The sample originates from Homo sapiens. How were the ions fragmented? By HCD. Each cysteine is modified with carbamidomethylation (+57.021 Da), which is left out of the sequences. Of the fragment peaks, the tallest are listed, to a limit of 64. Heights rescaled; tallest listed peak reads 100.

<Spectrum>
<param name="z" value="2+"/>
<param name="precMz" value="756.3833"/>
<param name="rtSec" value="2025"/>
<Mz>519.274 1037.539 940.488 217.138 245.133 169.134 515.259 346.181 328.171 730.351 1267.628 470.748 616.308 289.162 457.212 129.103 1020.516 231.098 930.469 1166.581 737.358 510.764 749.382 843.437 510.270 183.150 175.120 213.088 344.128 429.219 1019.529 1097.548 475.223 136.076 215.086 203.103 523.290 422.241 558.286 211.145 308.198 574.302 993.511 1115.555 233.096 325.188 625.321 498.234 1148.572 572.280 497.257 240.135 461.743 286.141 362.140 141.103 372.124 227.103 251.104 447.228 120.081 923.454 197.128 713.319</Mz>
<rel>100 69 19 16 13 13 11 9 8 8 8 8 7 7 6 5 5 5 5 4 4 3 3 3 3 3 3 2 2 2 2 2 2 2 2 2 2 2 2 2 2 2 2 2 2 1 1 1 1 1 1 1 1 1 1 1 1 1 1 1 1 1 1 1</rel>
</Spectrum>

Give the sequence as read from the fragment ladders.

For the precursor at m/z 756.3833 in charge state 2+, the neutral mass is 1510.752 Da.

y-ion series, C-terminus onward, starting at 19.018 (water plus a proton):
y1 175.120: +156.102 = R
y2 289.162: +114.042 = N
y4 515.259: +226.097 = possibly E + P (order not shown)
y5 616.308: +101.049 = T
y6 730.351: +114.043 = N
y7 843.437: +113.086 = L/I
y8 940.488: +97.051 = P
y9 1037.539: +97.051 = P
y10 1166.581: +129.042 = E
y11 1267.628: +101.047 = T
From the last y ion to the intact peptide (MH+): 244.13 = possibly F + P, or L/I + M (order not shown)

Series: b; read from: N-terminus; start: a proton (1.007):
b2 245.133: +244.126 = possibly F + P, or L/I + M (order not shown)
b3 346.181: +101.048 = T
b4 475.223: +129.042 = E
b5 572.280: +97.057 = P

The steps fix [gap 244.126]TEPPLNT[gap 226.097]NR, where a mass stands for residues that they leave open. L is written for L/I.

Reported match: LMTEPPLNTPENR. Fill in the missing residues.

244.126 = LM (calculated 244.125)
226.097 = PE (calculated 226.095)
The peptide's calculated mass is 1510.745 Da.

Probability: 99%
Ions assigned: 519.27 y9 2+; 1037.54 y9; 940.49 y8; 217.14 a2; 245.13 b2; 515.26 y4; 346.18 b3; 328.17 b3-H2O; 730.35 y6; 1267.63 y11; 470.75 y8 2+; 616.31 y5; 289.16 y2; 457.21 b4-H2O; 1020.52 y9-NH3; 231.10 int(TE); 1166.58 y10; 510.76 y9-NH3 2+; 843.44 y7; 510.27 y9-H2O 2+; 183.15 int(PL-CO); 175.12 y1; 213.09 int(TE-H2O); 344.13 int(MTE-H2O); 1019.53 y9-H2O; 475.22 b4; 215.09 int(MT-H2O); 203.10 int(TE-CO); 523.29 int(PPLNT); 422.24 int(PPLN); 211.15 int(PL); 308.20 int(PPL); 233.10 int(MT); 325.19 int(PLN); 625.32 y11-H2O 2+; 498.23 y4-NH3; 1148.57 y10-H2O; 572.28 b5; 461.74 y8-H2O 2+; 362.14 int(MTE); 227.10 int(EP); 447.23 a4; 923.45 y8-NH3; 713.32 y6-NH3